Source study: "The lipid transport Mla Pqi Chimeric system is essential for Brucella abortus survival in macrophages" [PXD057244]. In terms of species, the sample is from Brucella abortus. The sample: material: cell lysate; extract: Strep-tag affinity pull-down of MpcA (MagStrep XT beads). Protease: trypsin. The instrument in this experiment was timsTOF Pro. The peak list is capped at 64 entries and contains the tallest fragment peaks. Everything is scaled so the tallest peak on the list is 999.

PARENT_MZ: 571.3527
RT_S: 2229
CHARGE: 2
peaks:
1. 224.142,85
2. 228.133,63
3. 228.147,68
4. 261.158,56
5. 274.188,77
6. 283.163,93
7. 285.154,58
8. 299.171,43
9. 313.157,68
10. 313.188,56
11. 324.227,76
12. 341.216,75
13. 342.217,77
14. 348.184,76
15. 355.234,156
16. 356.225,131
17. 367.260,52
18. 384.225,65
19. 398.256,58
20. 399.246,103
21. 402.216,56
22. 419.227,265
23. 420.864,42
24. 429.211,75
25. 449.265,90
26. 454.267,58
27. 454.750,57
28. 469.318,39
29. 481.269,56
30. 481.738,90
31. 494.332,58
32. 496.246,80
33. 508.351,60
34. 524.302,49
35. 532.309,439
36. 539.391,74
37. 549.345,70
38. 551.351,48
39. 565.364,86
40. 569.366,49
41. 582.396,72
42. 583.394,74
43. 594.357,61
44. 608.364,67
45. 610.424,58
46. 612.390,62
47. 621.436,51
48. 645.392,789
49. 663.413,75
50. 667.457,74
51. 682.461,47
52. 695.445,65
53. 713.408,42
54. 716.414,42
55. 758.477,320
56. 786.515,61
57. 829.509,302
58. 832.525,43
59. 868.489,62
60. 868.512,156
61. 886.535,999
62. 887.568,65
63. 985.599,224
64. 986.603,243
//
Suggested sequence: GVVGAIILASNK - 0.99
PTMs: none
Error: +3.7 ppm
Backbone bonds with an ion: 9 of 11
Protein match: ABC transporter, periplasmic substrate-binding protein (BruAb2_0753, Q577M9)
Protein positions: 113-124
Neutral mass: 1140.691 Da
Peak annotations:
ion	m/z
y2	261.158
y3	348.184
y4	419.227
y5	532.309
y6	645.392
y7	758.477
y8	829.509
y9	886.535
y10	985.599
b4	313.188
b5	384.225
y9-H2O	868.512
int. VGA	228.133
int. VGAI	341.216
int. GAII	355.234
y10 isotope	986.603